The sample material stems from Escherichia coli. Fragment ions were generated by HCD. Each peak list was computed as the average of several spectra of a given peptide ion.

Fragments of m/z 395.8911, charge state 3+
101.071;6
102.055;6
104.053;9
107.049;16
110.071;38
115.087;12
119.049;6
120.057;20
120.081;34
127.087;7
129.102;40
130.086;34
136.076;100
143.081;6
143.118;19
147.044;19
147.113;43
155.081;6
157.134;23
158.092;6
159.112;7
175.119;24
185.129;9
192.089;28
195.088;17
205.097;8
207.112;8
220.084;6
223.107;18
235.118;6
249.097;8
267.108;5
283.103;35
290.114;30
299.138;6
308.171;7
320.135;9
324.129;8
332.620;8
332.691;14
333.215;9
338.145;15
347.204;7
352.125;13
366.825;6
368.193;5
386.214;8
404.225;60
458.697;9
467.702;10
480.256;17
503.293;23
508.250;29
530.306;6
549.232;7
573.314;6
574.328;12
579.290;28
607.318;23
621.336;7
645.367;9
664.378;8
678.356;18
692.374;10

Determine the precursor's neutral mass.
1184.651 Da; that is (m/z − 1.00728) times 3.

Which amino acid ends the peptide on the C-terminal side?
R, arginine.

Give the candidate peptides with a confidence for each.
GPSSIVAAVGTAR (prob. 0.99)

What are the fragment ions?
a2 at 127.087; b2 at 155.081; y1-NH3 at 158.092; y1 at 175.119; y3 at 347.204; y4-H2O at 386.214; y4 at 404.225; y5 at 503.293; y6 at 574.328; y7 at 645.367

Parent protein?
Putative oxidoreductase YgfK (ygfK, Q46811), residues 829 to 841.